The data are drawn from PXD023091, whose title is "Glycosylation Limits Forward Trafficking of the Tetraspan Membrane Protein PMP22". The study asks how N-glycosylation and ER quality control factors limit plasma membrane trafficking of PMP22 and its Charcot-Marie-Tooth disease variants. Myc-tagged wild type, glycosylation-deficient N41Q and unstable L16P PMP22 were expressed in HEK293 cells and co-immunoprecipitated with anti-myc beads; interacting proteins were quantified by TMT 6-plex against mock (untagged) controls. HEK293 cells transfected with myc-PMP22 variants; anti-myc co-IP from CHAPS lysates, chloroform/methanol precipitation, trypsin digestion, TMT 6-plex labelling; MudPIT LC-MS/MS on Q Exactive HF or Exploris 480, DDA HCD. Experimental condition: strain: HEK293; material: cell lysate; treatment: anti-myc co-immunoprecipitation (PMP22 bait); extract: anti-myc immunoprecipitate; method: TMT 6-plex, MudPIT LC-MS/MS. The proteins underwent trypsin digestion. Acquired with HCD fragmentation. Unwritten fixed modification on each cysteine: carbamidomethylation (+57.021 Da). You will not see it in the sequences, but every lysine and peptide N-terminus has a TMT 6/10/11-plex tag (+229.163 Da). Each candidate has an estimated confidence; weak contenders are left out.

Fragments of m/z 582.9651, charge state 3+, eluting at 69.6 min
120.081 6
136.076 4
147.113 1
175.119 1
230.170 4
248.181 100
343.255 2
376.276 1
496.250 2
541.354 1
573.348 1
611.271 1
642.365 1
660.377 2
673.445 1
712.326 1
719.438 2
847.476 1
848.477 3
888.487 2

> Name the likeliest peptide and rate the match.
1. LTESLDFTDYASR (confidence 0.99)

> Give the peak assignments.
120.081: imm F
136.076: imm Y
175.119: y1
230.170: tag ion
343.255: b1
496.250: y4
573.348: b3
642.365: b4-H2O
660.377: b4
712.326: y6
888.487: b6

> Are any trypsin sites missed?
No site was missed.

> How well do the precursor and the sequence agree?
Calculated m/z: 582.9631; error: +3.4 ppm.

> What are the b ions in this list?
b1, b3, b4 and b6.

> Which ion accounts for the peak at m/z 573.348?
m/z 573.348 is assigned as b3, that is, the first 3 residues (LTE), charge 1+.